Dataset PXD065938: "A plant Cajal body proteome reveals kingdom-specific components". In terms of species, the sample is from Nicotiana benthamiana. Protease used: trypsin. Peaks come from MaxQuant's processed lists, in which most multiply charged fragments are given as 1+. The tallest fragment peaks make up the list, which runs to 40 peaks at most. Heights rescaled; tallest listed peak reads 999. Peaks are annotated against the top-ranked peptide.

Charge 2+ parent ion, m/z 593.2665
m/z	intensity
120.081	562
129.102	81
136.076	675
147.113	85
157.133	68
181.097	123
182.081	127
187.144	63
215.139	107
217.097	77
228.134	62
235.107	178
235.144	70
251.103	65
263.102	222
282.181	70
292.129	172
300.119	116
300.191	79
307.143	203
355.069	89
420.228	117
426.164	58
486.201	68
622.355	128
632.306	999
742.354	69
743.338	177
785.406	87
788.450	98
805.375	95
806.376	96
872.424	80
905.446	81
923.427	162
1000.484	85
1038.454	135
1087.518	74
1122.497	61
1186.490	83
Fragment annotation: y1 +K at 147.113, y2 +C[Carbamidomethyl] at 307.143, y3 +I at 420.228, y5 +PD at 632.306, y7 +YQ at 923.427, y8 +D at 1038.454, b2 +FD at 263.102, b3 +Y at 426.164, y1-H2O at 129.102, y6-H2O at 742.354, y6-NH3 at 743.338, a2 at 235.107, YQ internal at 292.129, PDIC[Carbamidomethyl] internal at 486.201, imm F at 120.081, imm Y at 136.076
Interpretation: FDYQPDIC[Carbamidomethyl]K (prob. 0.99)
Modified residues: carbamidomethylation on C8; Elemental formula: C53H76N12O17S; Calculated mass: 1184.5172 Da; Mass error: +1.0 ppm; Intensity explained: 66%; Cleavages seen: 7 of 8; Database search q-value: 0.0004; Order not shown by the fragments: P5-D6